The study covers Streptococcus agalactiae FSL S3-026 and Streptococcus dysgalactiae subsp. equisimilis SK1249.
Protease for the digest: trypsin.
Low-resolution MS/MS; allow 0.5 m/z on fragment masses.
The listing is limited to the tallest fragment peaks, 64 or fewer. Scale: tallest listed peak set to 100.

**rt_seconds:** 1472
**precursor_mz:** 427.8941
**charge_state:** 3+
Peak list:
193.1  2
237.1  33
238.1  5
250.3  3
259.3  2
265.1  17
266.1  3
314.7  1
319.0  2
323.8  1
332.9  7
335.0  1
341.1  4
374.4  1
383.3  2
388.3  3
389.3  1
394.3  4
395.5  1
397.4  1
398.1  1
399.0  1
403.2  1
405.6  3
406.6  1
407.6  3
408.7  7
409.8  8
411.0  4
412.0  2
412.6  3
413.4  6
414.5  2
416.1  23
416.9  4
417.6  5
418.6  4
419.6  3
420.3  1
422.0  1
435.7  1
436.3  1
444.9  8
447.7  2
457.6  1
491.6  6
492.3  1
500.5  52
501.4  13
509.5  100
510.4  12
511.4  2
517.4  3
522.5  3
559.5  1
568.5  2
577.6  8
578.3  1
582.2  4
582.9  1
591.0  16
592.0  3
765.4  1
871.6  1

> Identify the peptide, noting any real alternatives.
TYENKEELKK - near certain, 99%

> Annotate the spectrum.
388.3  y3 +LKK
517.4  y4 +E
444.9  y7²⁺ +NKE
509.5  y8²⁺ +E
591.0  y9²⁺ +Y
265.1  b2 +TY
383.3  b6²⁺
568.5  b9²⁺ +ELK
237.1  a2